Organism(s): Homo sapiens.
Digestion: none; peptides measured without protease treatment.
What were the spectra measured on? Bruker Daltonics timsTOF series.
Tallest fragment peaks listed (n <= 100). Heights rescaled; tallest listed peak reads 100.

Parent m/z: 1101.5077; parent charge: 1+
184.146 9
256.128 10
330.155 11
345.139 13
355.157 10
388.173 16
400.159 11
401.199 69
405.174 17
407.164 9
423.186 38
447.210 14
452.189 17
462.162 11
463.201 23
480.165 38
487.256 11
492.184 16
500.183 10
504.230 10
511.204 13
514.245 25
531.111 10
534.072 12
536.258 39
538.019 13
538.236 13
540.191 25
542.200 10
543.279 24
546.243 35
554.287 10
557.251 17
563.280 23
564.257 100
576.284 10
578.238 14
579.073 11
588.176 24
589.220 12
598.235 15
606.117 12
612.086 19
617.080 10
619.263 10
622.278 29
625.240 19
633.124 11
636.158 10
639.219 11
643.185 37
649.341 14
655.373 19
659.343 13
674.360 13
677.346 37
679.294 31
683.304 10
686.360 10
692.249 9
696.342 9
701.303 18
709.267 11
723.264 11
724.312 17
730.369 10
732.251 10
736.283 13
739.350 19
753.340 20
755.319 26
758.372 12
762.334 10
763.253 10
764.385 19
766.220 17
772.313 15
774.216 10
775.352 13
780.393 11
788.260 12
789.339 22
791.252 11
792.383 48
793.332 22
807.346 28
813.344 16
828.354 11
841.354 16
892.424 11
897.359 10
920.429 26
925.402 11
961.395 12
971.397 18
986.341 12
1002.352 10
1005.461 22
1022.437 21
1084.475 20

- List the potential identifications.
  ITDAYLDQY
Match confidence: confident

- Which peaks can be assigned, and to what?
  y4 = 538.236, y5 = 701.303, y6 = 772.313, b3 = 330.155, b4 = 401.199, b5 = 564.257, b6 = 677.346, b7 = 792.383, b8 = 920.429, y5-H2O = 683.304, y6-NH3 = 755.319, y8-NH3 = 971.397, b5-H2O = 546.243, b6-H2O = 659.343, a5 = 536.258, a6 = 649.341, a8 = 892.424, p-NH3 = 1084.475